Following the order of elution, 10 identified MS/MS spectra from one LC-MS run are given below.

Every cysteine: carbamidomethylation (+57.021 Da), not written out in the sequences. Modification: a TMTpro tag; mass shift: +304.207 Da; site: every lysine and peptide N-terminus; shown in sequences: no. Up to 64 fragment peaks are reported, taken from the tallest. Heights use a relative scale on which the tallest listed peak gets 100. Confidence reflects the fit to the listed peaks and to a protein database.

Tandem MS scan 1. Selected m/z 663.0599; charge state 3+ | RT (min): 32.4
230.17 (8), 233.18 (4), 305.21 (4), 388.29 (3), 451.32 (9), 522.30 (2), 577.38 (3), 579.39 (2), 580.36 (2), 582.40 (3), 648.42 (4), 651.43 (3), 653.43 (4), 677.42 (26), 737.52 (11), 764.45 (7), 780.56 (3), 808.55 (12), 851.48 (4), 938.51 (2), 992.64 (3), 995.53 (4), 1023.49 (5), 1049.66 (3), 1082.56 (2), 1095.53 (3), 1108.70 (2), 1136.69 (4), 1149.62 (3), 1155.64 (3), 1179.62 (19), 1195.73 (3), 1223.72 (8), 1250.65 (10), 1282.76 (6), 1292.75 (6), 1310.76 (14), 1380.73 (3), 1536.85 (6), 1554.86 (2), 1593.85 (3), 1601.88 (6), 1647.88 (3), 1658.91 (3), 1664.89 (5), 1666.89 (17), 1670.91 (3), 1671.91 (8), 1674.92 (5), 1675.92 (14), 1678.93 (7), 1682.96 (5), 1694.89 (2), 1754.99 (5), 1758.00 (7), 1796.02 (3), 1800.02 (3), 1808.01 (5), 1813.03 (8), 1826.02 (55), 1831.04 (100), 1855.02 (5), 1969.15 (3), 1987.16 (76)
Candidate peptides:
  KAPSGSSSPEK (confidence 99%)
Matched peaks: 305.21 cleaved tag, 451.32 y1, 580.36 y2, 677.42 y3, 737.52 b1, 764.45 y4, 780.56 a2, 808.55 b2, 851.48 y5, 938.51 y6, 992.64 b4, 995.53 y7, 1049.66 b5, 1082.56 y8, 1108.70 a6, 1136.69 b6, 1179.62 y9, 1195.73 a7, 1223.72 b7, 1250.65 y10, 1282.76 a8, 1292.75 b8-H2O, 1310.76 b8, 1536.85 b10, 1987.16 precursor

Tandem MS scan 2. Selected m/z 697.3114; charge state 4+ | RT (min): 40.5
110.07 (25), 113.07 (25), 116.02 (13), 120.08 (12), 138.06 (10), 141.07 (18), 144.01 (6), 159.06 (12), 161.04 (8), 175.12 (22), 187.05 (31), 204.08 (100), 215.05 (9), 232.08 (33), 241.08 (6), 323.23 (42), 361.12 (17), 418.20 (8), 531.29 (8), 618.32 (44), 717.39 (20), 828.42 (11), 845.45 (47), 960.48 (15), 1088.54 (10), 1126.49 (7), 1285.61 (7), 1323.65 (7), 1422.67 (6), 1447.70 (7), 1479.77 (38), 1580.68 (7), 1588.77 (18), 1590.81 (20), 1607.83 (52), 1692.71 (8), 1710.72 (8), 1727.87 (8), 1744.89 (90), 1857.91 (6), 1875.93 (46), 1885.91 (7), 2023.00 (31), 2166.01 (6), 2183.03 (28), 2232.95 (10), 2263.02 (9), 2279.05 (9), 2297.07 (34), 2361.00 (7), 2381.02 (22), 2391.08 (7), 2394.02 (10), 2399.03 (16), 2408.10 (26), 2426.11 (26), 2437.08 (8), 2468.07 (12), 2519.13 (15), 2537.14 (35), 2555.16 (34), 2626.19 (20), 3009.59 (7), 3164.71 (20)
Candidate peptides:
  CAEENCFMHQSQDQVSLNER (confidence 90%)
Matched peaks: 110.07 immonium H, 120.08 immonium F, 175.12 y1, 418.20 y3, 531.29 y4, 618.32 y5, 717.39 y6, 828.42 y7-NH3, 845.45 y7, 960.48 y8, 1088.54 y9, 1285.61 y11-H2O, 1422.67 y12-H2O, 2232.95 y18-H2O

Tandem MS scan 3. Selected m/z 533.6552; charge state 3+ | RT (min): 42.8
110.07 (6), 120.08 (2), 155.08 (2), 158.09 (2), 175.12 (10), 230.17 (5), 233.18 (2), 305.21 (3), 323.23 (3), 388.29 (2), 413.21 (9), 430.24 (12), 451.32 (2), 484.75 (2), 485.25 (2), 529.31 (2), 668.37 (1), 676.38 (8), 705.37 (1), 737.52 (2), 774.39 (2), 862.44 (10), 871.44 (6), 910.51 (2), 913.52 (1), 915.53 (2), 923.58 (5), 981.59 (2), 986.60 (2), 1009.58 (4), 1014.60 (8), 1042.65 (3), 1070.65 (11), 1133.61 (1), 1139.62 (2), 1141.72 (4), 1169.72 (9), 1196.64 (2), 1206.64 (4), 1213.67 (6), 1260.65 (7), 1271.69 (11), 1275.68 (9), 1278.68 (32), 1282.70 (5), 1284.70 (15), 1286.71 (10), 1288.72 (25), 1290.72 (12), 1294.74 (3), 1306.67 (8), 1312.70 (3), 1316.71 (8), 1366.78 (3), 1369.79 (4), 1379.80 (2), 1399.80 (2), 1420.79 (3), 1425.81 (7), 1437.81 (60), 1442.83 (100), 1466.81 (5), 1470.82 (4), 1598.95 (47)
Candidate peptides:
  KGEFVPGTR (confidence 90%)
Matched peaks: 120.08 immonium F, 158.09 y1-NH3, 175.12 y1, 305.21 cleaved tag, 413.21 y4-NH3, 430.24 y4, 529.31 y5, 676.38 y6, 737.52 b1, 862.44 y8, 923.58 b3, 1042.65 a4, 1070.65 b4, 1141.72 a5, 1169.72 b5, 1598.95 precursor

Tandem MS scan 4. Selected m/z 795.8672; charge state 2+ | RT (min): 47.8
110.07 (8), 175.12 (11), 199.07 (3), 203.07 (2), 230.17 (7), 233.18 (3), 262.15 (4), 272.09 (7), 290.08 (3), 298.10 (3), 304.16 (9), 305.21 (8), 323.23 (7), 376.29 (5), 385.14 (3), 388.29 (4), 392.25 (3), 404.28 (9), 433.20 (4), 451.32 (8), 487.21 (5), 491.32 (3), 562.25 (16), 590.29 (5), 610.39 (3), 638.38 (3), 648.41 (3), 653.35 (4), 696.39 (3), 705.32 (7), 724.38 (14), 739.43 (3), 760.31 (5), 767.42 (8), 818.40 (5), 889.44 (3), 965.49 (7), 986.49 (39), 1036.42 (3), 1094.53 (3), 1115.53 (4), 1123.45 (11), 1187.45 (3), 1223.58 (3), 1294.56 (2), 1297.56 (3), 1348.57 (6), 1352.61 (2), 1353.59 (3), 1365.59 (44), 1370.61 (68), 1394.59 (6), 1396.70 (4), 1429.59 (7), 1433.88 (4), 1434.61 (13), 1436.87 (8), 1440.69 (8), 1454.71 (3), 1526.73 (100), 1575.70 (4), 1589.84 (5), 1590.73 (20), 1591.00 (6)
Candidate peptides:
  VSFEM[Oxidation]DEEER (confidence 90%)
Matched peaks: 175.12 y1, 304.16 y2, 305.21 cleaved tag, 376.29 a1, 404.28 b1, 433.20 y3, 491.32 b2, 562.25 y4, 610.39 a3, 638.38 b3, 739.43 a4, 760.31 y6-CH4SO, 767.42 b4, 965.49 b6-CH4SO, 1036.42 y8-CH4SO, 1094.53 b7-CH4SO, 1123.45 y9-CH4SO, 1187.45 y9, 1223.58 b8-CH4SO, 1352.61 b9-CH4SO, 1590.73 precursor

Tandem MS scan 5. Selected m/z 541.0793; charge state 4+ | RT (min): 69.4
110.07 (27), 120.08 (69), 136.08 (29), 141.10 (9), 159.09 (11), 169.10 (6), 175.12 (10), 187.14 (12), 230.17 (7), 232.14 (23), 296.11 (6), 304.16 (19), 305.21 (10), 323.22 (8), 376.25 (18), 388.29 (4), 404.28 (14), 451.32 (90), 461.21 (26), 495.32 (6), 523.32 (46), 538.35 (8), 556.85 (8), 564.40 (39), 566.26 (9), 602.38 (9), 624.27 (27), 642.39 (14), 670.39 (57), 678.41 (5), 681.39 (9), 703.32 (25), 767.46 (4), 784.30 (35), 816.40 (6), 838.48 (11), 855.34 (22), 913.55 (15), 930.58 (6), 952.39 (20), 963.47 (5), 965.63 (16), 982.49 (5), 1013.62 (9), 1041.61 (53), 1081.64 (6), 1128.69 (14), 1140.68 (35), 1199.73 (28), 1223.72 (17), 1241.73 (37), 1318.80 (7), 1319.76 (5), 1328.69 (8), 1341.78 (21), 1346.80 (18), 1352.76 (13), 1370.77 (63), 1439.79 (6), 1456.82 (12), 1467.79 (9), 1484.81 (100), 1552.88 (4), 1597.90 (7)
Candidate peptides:
  RPNLQQVTENLIK (confidence 99%)
Matched peaks: 305.21 cleaved tag, 451.32 y1, 564.40 y2, 913.55 b5, 1013.62 a6, 1041.61 b6, 1140.68 b7, 1223.72 b8-H2O, 1241.73 b8, 1352.76 b9-H2O, 1370.77 b9, 1456.82 a10, 1467.79 b10-NH3, 1484.81 b10, 1597.90 b11

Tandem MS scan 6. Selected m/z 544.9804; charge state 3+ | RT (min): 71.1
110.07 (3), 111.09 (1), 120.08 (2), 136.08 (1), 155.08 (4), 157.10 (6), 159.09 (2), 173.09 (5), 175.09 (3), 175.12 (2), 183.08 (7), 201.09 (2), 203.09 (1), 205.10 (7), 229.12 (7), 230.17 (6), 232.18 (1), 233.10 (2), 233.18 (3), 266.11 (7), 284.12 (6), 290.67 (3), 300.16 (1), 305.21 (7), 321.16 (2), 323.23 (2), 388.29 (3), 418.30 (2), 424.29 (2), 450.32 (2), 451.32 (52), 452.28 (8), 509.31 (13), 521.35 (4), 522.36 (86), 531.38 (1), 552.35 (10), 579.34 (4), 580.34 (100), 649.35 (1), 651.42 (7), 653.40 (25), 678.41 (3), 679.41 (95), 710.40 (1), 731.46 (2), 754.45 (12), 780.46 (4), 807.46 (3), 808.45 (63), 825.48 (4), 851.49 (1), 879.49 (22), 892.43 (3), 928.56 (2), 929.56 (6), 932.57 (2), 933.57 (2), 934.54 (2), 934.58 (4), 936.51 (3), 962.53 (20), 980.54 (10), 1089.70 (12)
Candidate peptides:
  FGAVEATMAK (confidence 99%)
Matched peaks: 120.08 immonium F, 155.08 int AT-H2O, 173.09 int AT, 175.09 int MA-CO, 183.08 int EA-H2O, 201.09 int EA, 203.09 int MA, 205.10 int TM-CO, 229.12 int VE, 233.10 int TM, 300.16 int AVE, 305.21 cleaved tag, 424.29 a1, 451.32 y1, 452.28 b1, 509.31 b2, 522.36 y2, 552.35 a3, 580.34 b3, 651.42 a4, 653.40 y3, 679.41 b4, 754.45 y4, 780.46 a5, 808.45 b5, 825.48 y5, 851.49 a6, 879.49 b6, 936.51 y6-H2O, 962.53 b7-H2O, 980.54 b7

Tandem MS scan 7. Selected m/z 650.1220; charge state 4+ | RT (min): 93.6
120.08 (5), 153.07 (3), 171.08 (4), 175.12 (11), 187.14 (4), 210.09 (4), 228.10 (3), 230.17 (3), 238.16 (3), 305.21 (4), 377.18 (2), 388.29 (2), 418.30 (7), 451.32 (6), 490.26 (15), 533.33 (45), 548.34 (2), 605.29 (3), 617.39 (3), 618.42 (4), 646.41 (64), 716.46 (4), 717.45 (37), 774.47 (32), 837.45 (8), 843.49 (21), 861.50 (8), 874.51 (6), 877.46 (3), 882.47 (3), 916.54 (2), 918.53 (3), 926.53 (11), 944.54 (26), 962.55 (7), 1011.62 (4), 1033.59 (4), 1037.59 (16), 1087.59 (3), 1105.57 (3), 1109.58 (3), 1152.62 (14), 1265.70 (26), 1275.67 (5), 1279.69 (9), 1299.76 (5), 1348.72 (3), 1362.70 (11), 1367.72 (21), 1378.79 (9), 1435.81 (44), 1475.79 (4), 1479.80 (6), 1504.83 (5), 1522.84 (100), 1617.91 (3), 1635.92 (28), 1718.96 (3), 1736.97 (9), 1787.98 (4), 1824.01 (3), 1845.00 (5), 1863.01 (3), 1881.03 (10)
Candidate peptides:
  IDLAGSTLSGILDKDLSDR (confidence 99%)
Matched peaks: 175.12 y1, 305.21 cleaved tag, 377.18 y3, 418.30 b1, 490.26 y4, 533.33 b2, 548.34 int DK, 605.29 y5, 618.42 a3, 646.41 b3, 717.45 b4, 774.47 b5, 843.49 b6-H2O, 861.50 b6, 944.54 b7-H2O, 962.55 b7, 1037.59 y6, 1152.62 y7, 1265.70 y8, 1378.79 y9, 1435.81 y10, 1504.83 y11-H2O, 1522.84 y11, 1617.91 y12-H2O, 1635.92 y12, 1718.96 y13-H2O, 1736.97 y13, 1824.01 y14, 1863.01 y15-H2O, 1881.03 y15

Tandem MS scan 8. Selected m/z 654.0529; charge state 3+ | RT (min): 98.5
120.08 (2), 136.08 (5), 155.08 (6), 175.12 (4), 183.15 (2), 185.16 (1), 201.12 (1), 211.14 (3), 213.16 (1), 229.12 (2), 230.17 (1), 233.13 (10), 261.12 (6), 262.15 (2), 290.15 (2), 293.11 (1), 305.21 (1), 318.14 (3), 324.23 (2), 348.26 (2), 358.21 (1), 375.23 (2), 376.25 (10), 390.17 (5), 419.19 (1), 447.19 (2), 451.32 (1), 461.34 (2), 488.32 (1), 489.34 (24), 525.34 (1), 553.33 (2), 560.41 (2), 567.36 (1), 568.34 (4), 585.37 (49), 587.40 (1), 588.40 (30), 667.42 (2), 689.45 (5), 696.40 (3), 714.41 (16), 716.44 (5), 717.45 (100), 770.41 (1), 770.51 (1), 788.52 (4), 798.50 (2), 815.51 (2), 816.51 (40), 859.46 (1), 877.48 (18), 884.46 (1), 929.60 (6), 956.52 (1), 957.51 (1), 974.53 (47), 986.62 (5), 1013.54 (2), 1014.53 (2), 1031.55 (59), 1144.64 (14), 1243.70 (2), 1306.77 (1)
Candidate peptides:
  ALVEVLGPYEPLLSR (confidence 99%)
Matched peaks: 136.08 immonium Y, 155.08 int GP, 175.12 y1, 183.15 int PL-CO, 185.16 int LV-CO, 201.12 int LS, 211.14 int PL, 213.16 int LV, 229.12 int VE, 233.13 int PY-CO, 261.12 int PY, 262.15 y2, 293.11 int YE, 305.21 cleaved tag, 318.14 int GPY, 324.23 int PLL, 348.26 a1, 358.21 y3-NH3, 375.23 y3, 376.25 b1, 390.17 int PYE, 447.19 int GPYE, 461.34 a2, 488.32 y4, 489.34 b2, 560.41 a3, 567.36 y5-H2O, 568.34 y5-NH3, 585.37 y5, 588.40 b3, 689.45 a4, 696.40 y6-H2O, 714.41 y6, 717.45 b4, 788.52 a5, 798.50 b5-H2O, 816.51 b5, 859.46 y7-H2O, 877.48 y7, 929.60 b6, 956.52 y8-H2O, 957.51 y8-NH3, 974.53 y8, 986.62 b7, 1013.54 y9-H2O, 1014.53 y9-NH3, 1031.55 y9, 1144.64 y10, 1243.70 y11

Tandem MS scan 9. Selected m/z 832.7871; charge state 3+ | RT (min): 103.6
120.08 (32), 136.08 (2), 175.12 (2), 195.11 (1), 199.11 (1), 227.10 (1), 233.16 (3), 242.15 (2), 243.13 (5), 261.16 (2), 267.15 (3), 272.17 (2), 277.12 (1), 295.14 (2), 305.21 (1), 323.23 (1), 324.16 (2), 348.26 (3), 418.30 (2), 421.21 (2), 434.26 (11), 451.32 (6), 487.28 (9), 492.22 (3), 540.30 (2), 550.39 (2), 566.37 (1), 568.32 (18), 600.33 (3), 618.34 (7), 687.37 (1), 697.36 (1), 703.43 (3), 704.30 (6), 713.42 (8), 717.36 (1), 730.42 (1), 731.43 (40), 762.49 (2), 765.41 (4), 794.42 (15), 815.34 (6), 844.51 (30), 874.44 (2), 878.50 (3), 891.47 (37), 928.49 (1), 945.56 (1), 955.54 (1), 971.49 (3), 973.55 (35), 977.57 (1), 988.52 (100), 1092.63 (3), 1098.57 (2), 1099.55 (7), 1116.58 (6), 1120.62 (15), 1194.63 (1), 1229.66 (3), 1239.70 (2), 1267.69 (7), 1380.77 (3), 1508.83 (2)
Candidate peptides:
  EPSLLEFFLQPPPEPGAAPR (confidence 99%)
Matched peaks: 120.08 immonium F, 175.12 y1, 195.11 int PP, 199.11 int PE-CO, 227.10 int PE, 233.16 int FL-CO, 242.15 int LQ, 243.13 int LE, 261.16 int FL, 267.15 int FF-CO, 272.17 y2, 277.12 int EF, 295.14 int FF, 305.21 cleaved tag, 324.16 int PPE, 421.21 int PPPE, 434.26 b1, 540.30 int PSLLE, 568.32 y6, 600.33 b3-H2O, 618.34 b3, 687.37 int PSLLEF, 697.36 y7, 703.43 a4, 713.42 b4-H2O, 731.43 b4, 794.42 y8, 844.51 b5, 874.44 y9-NH3, 891.47 y9, 945.56 a6, 955.54 b6-H2O, 971.49 y10-NH3, 973.55 b6, 988.52 y10, 1092.63 a7, 1098.57 y11-H2O, 1099.55 y11-NH3, 1116.58 y11, 1120.62 b7, 1229.66 y12, 1239.70 a8, 1267.69 b8, 1380.77 b9, 1508.83 b10

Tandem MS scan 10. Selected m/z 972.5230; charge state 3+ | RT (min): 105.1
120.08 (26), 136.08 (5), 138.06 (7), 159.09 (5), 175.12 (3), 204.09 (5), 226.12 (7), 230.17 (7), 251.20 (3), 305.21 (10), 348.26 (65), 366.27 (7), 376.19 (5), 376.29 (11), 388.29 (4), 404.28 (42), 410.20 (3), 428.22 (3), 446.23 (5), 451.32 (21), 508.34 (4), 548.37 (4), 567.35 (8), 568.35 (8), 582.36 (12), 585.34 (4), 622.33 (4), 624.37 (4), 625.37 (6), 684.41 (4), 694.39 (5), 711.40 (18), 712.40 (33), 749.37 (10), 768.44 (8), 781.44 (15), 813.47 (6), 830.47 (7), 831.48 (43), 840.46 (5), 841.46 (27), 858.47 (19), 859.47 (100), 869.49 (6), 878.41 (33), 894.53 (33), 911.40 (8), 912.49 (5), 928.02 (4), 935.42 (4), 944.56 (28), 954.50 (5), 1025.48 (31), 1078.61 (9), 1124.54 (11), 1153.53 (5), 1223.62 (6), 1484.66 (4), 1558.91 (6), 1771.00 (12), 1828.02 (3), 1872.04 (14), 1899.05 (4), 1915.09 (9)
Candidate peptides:
  FLSEIPSPQLLQEEMTWMK (confidence 90%)
Matched peaks: 120.08 immonium F, 159.09 immonium W, 305.21 cleaved tag, 451.32 y1, 582.36 y2, 768.44 y3, 781.44 b4, 869.49 y4, 894.53 b5, 1078.61 b7

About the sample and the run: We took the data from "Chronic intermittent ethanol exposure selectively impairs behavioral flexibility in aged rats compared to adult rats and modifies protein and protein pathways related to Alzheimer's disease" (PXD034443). Species: Rattus norvegicus. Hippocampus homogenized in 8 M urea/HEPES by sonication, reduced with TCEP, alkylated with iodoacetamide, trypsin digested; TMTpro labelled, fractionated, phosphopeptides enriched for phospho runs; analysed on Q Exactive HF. Experimental condition: material: hippocampus; time: young adult (8 weeks old at start); tmt mix: ethanol gavage and water gavage rats; fraction: 10. The proteins had been digested by trypsin. Instrument | Q Exactive HF.